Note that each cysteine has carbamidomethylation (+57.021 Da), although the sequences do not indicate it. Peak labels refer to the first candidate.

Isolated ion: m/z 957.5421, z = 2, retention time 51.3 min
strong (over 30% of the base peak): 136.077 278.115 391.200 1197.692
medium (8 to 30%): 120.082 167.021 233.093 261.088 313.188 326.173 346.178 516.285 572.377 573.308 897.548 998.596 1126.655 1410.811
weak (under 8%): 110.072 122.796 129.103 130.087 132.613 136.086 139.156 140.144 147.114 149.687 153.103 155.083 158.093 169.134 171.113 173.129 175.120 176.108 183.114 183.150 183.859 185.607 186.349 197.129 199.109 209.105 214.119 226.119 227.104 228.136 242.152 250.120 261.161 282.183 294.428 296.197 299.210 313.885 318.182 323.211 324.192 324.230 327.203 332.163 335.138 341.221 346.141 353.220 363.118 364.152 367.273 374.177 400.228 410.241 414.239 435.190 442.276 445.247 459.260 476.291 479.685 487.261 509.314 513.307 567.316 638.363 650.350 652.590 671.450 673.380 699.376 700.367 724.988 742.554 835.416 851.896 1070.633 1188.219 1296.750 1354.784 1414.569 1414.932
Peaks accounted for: 147.114 y1 +K | 572.377 y5 | 671.450 y6 +V | 897.548 y8 +PE | 998.596 y9 +T | 1126.655 y11 +GA | 1197.692 y12 +A | 1296.750 y13 +V | 1410.811 y15 +GG | 278.115 b2 +YN | 391.200 b3 +L | 129.103 y1-H2O | 130.087 y1-NH3 | 261.088 b2-NH3 | 374.177 b3-NH3 | 487.261 b4-NH3 | 700.367 b7-NH3 | 250.120 a2 | 171.113 int(LG) | 199.109 int(TP) | 214.119 int(GGV) | 227.104 int(PE) | 228.136 int(NL) | 242.152 int(LQ) | 313.188 int(LQA) | 326.173 int(PEV) | 327.203 int(LGGV) | 341.221 int(NLL) | 567.316 int(PEVLQ) | 136.077 imm. Y
Candidate: YNLLGGVAGATPEVLQALK, firm, 99%
Modifications: none; Formula: C87H144N22O26; Calculated monoisotopic mass: 1913.0622 Da; Error: +3.9 ppm; Backbone bonds with an ion: 11 of 18; Precursor neutral mass: 1913.070 Da; Order not fixed by the main ion series: Y1-N2, G9-A10, P12-E13, L15-L18

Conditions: Species: Homo sapiens. Which fragmentation method? HCD.